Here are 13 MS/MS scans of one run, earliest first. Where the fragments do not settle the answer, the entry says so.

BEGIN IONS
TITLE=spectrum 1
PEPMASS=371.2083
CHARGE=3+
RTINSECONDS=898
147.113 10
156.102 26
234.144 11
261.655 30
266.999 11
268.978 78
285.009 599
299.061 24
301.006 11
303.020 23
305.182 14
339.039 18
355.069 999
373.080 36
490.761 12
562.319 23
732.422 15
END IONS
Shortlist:
#1 LEHGIGK(+72.02)ASK, 40%
Annotated peaks: {"y1": 147.113, "y2": 234.144, "y3": 305.182, "y9-H2O^2": 490.761, "y5": 562.319, "y7": 732.422}

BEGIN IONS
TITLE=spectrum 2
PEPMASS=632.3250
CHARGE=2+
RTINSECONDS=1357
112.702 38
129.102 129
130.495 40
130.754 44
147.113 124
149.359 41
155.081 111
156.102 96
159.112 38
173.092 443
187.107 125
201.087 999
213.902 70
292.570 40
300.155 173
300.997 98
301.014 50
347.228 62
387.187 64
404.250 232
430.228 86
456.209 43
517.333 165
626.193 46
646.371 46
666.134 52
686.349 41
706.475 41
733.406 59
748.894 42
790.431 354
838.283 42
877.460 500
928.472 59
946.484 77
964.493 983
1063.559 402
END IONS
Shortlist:
#1 AEVSSGSELGK(+72.02)K, 90%
Elemental formula: C52H90N14O22; Precursor error: +0.0 ppm; Intensity explained: 84%; Bonds covered: 10 of 11; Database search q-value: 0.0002; Residues the ladder does not order: A1-E2
Annotated peaks: {"y1-H2O": 129.102, "y1": 147.113, "internal VS-CO": 159.112, "a2": 173.092, "internal VS": 187.107, "b2": 201.087, "b3": 300.155, "y2": 347.228, "b4": 387.187, "y3": 404.250, "y8-H2O^2": 430.228, "b5-H2O": 456.209, "y4": 517.333, "y5": 646.371, "y6": 733.406, "y7": 790.431, "y8": 877.460, "y9-H2O": 946.484, "y9": 964.493, "y10": 1063.559}

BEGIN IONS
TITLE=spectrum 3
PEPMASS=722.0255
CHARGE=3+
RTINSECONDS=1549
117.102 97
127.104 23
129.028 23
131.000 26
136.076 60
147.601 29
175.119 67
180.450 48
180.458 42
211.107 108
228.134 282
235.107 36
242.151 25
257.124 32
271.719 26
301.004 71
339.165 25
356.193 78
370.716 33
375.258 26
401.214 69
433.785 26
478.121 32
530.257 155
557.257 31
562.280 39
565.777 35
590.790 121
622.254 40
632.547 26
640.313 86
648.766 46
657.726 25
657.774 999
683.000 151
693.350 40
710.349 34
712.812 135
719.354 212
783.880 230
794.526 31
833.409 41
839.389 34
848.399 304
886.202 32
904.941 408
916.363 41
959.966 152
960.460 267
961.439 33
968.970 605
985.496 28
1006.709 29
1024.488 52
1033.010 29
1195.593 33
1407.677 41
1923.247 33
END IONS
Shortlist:
#1 VQQLEEGK(+72.02)GPQRPDEPER, 90%
Elemental formula: C90H146N28O34; Precursor error: -0.4 ppm; Intensity explained: 55%; Bonds covered: 10 of 17; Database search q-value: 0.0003; Residues the ladder does not order: V1-Q2, G7-K8, P10-D14, P16-E17
Annotated peaks: {"y1": 175.119, "b2-NH3": 211.107, "b2": 228.134, "internal QL": 242.151, "internal QQ": 257.124, "b3-NH3": 339.165, "b3": 356.193, "y3": 401.214, "y4": 530.257, "y9^2": 562.280, "y10^2": 590.790, "y12^2": 719.354, "y13^2": 783.880, "y14-H2O^2": 839.389, "y14^2": 848.399, "y15^2": 904.941, "y16-H2O^2": 959.966, "y16-NH3^2": 960.460, "y16^2": 968.970, "b9-NH3": 1024.488}

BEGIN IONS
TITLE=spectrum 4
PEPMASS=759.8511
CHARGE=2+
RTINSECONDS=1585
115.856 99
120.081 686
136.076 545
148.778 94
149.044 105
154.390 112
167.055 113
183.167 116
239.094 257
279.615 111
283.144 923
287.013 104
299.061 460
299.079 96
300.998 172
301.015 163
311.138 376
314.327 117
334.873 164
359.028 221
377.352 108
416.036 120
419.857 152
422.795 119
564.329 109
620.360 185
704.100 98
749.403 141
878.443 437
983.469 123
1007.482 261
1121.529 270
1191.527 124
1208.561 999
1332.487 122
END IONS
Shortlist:
#1 FYSNEEESK(+72.02)SVK, 50%
#2 FYSNEEESKSVK(+72.02), 40%
Annotated peaks under the best match: {"F immonium": 120.081, "Y immonium": 136.076, "a2": 283.144, "b2": 311.138, "y5": 620.360, "y6": 749.403, "y7": 878.443, "y8": 1007.482, "y9": 1121.529, "y10-NH3": 1191.527, "y10": 1208.561}

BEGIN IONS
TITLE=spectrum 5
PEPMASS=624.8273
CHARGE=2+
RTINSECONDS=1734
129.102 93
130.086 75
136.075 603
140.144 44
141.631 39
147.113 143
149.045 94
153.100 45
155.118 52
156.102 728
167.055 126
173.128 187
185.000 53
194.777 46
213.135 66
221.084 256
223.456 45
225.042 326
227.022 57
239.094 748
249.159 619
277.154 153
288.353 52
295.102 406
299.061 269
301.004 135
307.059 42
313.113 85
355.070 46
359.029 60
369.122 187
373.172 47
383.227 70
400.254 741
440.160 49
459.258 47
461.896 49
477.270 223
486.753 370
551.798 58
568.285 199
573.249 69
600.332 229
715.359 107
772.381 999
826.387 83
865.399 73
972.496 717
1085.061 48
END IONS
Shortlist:
#1 LYK(+72.02)GDAEPGVK, 90%
Elemental formula: C56H89N13O19; Precursor error: +0.2 ppm; Intensity explained: 54%; Bonds covered: 7 of 10; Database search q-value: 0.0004; Residues the ladder does not order: A6-E7, P8-V10
Annotated peaks: {"y1-H2O": 129.102, "y1-NH3": 130.086, "Y immonium": 136.075, "y1": 147.113, "a2": 249.159, "b2": 277.154, "internal K(+72.02)GD": 373.172, "y4-NH3": 383.227, "y4": 400.254, "b3-H2O": 459.258, "b3": 477.270, "y9^2": 486.753, "y10^2": 568.285, "y6": 600.332, "y7": 715.359, "y8": 772.381, "y9": 972.496}

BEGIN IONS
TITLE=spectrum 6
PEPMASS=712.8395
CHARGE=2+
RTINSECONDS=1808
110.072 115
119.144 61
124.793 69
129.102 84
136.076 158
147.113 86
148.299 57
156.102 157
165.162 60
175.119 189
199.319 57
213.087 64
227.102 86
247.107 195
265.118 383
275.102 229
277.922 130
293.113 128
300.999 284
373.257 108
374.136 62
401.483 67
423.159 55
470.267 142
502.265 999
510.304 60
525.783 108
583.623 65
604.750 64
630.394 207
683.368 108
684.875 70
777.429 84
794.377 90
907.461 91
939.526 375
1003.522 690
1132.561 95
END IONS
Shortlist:
#1 EYEPEM(+15.99)GK(+72.02)VVR, 90%
Elemental formula: C61H97N15O22S; Precursor error: -0.6 ppm; Intensity explained: 64%; Bonds covered: 6 of 10; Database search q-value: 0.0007; Residues the ladder does not order: E1-Y2, P4-E5, G7-K8
Annotated peaks: {"Y immonium": 136.076, "y1": 175.119, "internal EP": 227.102, "a2": 265.118, "b2-H2O": 275.102, "b2": 293.113, "y3": 373.257, "internal PEM(+15.99)": 374.136, "y8-CH4SO^2": 470.267, "y8^2": 502.265, "y5": 630.394, "y6": 777.429, "y8-CH4SO": 939.526, "y8": 1003.522, "y9": 1132.561}

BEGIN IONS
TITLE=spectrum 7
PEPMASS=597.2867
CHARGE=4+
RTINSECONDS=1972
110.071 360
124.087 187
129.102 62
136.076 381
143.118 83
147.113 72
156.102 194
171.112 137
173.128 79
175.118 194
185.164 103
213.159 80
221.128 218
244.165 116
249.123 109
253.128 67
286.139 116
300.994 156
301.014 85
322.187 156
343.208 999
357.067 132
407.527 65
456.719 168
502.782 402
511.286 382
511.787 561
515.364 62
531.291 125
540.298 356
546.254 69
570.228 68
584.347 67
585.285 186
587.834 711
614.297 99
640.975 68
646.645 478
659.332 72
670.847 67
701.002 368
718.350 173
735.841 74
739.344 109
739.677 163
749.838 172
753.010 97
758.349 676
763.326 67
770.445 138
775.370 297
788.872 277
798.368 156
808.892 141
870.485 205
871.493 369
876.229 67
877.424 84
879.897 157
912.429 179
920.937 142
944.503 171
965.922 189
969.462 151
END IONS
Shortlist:
#1 IGDYPSHYNQK(+72.02)VHGPYDPAR, 75%
Annotated peaks: {"H immonium": 110.071, "Y immonium": 136.076, "a2": 143.118, "b2": 171.112, "y1": 175.118, "b3": 286.139, "y3": 343.208, "y8^2": 456.719, "b5": 546.254, "y14^3": 585.285, "y15^3": 614.297, "y16^3": 646.645, "y17^3": 701.002, "y6": 718.350, "y18^3": 739.344, "y18^3 isotope": 739.677, "y19^3": 758.349, "y7": 775.370, "y13^2": 808.892, "y14^2": 877.424, "y8": 912.429, "y15^2": 920.937, "y16^2": 969.462}

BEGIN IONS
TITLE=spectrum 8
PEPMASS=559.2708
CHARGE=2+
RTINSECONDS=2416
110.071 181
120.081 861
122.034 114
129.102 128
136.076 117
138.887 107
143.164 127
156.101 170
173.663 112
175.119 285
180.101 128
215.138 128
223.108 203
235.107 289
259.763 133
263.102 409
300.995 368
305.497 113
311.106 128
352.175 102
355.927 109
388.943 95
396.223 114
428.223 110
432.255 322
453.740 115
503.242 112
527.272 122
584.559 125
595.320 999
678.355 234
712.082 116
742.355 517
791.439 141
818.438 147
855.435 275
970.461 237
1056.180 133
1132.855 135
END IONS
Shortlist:
#1 FDLM(+15.99)YGK(+72.02)R, 90%
Elemental formula: C50H76N12O15S; Precursor error: -0.3 ppm; Intensity explained: 62%; Bonds covered: 6 of 7; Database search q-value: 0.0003; Residues the ladder does not order: G6-K7
Annotated peaks: {"F immonium": 120.081, "Y immonium": 136.076, "y1": 175.119, "a2": 235.107, "b2": 263.102, "internal M(+15.99)Y": 311.106, "y6-CH4SO^2": 396.223, "y6^2": 428.223, "y3": 432.255, "prec-CH4SO^2": 527.272, "y4": 595.320, "y5-CH4SO": 678.355, "y5": 742.355, "y6-CH4SO": 791.439, "y6": 855.435, "y7": 970.461}

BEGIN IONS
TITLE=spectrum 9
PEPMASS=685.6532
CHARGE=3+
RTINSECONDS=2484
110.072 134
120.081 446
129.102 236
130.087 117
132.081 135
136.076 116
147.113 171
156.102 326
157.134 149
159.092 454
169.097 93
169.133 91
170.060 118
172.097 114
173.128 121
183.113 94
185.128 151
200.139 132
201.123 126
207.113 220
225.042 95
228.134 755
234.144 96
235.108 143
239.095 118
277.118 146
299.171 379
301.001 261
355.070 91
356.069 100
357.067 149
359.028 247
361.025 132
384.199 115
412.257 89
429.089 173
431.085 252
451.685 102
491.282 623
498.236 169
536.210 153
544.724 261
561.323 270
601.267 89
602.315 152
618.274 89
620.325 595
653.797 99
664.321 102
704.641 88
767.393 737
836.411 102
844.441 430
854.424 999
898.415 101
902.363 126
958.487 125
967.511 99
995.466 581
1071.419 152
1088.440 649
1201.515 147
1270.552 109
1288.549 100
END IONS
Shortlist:
#1 WPSHYTSGGDLSFEGK(+72.02)SK, 40%
Annotated peaks: {"H immonium": 110.072, "F immonium": 120.081, "y1-H2O": 129.102, "y1-NH3": 130.087, "Y immonium": 136.076, "y1": 147.113, "W immonium": 159.092, "internal LS-CO": 173.128, "internal LS-H2O": 183.113, "internal LS": 201.123, "internal SF-CO": 207.113, "y2": 234.144, "internal SF": 235.108, "internal FE": 277.118, "y6^2": 384.199, "y4": 491.282, "b10^2": 544.724, "b11^2": 601.267, "y5-H2O": 602.315, "y5": 620.325, "y6": 767.393, "y7-H2O": 836.411, "y7": 854.424, "y8": 967.511, "b10": 1088.440, "b11": 1201.515, "b12-H2O": 1270.552, "b12": 1288.549}

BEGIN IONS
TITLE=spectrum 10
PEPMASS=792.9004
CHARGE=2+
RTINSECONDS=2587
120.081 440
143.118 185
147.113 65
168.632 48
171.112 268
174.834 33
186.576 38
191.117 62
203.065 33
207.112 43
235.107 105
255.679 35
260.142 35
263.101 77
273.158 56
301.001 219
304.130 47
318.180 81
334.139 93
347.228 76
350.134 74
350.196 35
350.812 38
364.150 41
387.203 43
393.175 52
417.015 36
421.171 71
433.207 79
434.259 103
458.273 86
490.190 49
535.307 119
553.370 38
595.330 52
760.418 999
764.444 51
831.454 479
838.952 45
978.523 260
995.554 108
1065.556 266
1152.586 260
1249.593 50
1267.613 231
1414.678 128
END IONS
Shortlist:
#1 VAFDSSFAPQTSK(+72.02)K, 90%
Elemental formula: C71H109N17O24; Precursor error: +2.0 ppm; Intensity explained: 80%; Bonds covered: 11 of 13; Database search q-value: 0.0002; Residues the ladder does not order: V1-A2, P9-Q10
Annotated peaks: {"F immonium": 120.081, "a2": 143.118, "y1": 147.113, "b2": 171.112, "internal DS": 203.065, "internal SF-CO": 207.112, "internal SF": 235.107, "internal FD": 263.101, "b3": 318.180, "internal AFD": 334.139, "y2": 347.228, "internal FDS": 350.134, "internal SSFA": 393.175, "internal AFDS": 421.171, "b4": 433.207, "y3": 434.259, "y4": 535.307, "y6": 760.418, "y7": 831.454, "y8": 978.523, "y9": 1065.556, "y10": 1152.586, "y11-H2O": 1249.593, "y11": 1267.613, "y12": 1414.678}

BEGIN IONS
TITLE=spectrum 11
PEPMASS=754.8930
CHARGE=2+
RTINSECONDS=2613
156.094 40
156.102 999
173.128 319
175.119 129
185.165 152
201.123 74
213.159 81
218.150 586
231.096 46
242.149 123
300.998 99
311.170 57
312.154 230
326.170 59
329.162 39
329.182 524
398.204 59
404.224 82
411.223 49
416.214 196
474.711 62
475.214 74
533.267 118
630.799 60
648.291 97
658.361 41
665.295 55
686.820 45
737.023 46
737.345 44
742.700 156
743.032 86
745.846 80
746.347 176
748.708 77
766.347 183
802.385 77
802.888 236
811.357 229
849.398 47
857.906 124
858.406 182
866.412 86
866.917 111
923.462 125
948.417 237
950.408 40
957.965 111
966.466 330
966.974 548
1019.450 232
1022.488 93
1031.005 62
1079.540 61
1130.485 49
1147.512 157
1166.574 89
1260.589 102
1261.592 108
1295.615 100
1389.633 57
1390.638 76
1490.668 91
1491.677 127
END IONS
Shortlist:
#1 LVESIK(+72.02)TNFNDR selected as M+1, 40%
Annotated peaks: {"y1": 175.119, "a2": 185.165, "b2": 213.159, "b4-H2O": 411.223, "y7-NH3^2": 475.214, "y5": 665.295, "y6": 766.347, "y7": 966.466, "y8": 1079.540, "y9": 1166.574, "y10": 1295.615}

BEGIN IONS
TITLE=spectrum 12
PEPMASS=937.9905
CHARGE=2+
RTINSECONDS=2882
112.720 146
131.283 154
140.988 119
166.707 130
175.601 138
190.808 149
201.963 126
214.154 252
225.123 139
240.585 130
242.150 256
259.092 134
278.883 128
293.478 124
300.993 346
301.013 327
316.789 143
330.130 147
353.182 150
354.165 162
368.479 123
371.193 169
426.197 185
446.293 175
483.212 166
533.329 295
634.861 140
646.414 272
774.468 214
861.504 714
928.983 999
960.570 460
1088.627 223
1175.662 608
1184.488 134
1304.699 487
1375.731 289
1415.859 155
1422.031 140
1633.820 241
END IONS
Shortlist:
#1 QLEEAESQVSQLSK(+58.01)LK, 70%
Annotated peaks: {"a2": 214.154, "b2-NH3": 225.123, "b2": 242.150, "internal EE": 259.092, "internal EEA": 330.130, "b3-H2O": 353.182, "b3-NH3": 354.165, "b3": 371.193, "y3": 446.293, "b4-NH3": 483.212, "y4": 533.329, "y5": 646.414, "y6": 774.468, "y7": 861.504, "prec-H2O^2": 928.983, "y8": 960.570, "y9": 1088.627, "y10": 1175.662, "y11": 1304.699, "y12": 1375.731, "y14": 1633.820}

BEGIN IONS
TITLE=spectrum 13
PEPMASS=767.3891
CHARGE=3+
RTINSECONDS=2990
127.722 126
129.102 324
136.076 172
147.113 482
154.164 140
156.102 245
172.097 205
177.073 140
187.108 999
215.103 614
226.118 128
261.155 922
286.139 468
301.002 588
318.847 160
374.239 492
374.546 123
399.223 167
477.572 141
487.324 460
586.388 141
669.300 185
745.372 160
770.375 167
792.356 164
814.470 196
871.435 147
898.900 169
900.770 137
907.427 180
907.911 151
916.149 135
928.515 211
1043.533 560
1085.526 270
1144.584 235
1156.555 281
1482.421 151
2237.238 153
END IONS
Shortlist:
#1 DVAIFHK(+58.01)DTATDNNNVLINK, 70%
Annotated peaks: {"y1-H2O": 129.102, "y1": 147.113, "a2": 187.108, "b2": 215.103, "y2": 261.155, "b3": 286.139, "y3": 374.239, "b4": 399.223, "y4": 487.324, "y5": 586.388, "b14-NH3^2": 792.356, "y7": 814.470, "b16-NH3^2": 898.900, "b16^2": 907.427, "y8": 928.515, "y9": 1043.533, "b9": 1085.526, "y10": 1144.584, "b10": 1156.555}

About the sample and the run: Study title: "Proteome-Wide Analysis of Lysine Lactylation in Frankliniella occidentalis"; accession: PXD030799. Sample organism: Frankliniella sp. BIOUG14947-G11. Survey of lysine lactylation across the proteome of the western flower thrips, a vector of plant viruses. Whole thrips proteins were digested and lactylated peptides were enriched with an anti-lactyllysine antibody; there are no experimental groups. Whole thrips ground in liquid nitrogen, urea lysis, TCA precipitation, trypsin digestion, anti-L-lactyllysine antibody immunoaffinity enrichment; nanoLC reversed-phase C18, 60 min gradient, Orbitrap data-dependent MS/MS (HCD). Conditions of this sample: material: whole insect; extract: anti-lactyllysine immunoaffinity enrichment. The enzyme used for digestion was trypsin. Spectra were acquired by HCD fragmentation; the instrument was Q Exactive HF.